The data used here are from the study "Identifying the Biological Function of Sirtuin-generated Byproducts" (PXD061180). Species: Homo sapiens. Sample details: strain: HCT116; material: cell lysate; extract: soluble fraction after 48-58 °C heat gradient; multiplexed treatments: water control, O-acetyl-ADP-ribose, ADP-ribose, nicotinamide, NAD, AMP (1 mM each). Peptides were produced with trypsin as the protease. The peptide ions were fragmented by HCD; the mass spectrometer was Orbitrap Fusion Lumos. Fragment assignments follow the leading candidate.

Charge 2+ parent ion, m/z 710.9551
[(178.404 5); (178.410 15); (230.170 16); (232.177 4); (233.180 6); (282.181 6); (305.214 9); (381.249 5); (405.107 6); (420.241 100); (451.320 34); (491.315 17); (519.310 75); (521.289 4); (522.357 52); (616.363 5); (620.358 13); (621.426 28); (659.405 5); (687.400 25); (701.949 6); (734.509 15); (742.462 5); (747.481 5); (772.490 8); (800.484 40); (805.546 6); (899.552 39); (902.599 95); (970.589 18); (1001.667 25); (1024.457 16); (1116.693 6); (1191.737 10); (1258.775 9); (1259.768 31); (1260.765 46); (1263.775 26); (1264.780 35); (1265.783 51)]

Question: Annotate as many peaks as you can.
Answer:
282.181: internal-PAL
305.214: cleaved tag
381.249: internal-VPAL
420.241: b1
451.320: y1
491.315: a2
519.310: b2
522.357: y2
616.363: b3
621.426: y3
659.405: a4
687.400: b4
701.949: precursor-H2O(2+)
734.509: y4
772.490: a5
800.484: b5
805.546: y5
899.552: b6
902.599: y6
970.589: b7
1001.667: y7

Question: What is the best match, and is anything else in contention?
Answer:
1. [TMTpro]-DVPALVAK[TMTpro] (confidence 99%)

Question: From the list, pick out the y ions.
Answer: y1, y2, y3, y4, y5, y6 and y7.

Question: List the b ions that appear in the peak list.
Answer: b1, b2, b3, b4, b5, b6 and b7.

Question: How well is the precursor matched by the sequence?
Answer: From the calculated m/z, 710.9546, an error of +0.7 ppm follows.

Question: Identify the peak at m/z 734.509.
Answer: At m/z 734.509 the ion is y4, which denotes the last 4 residues (LVAK), charge 1+.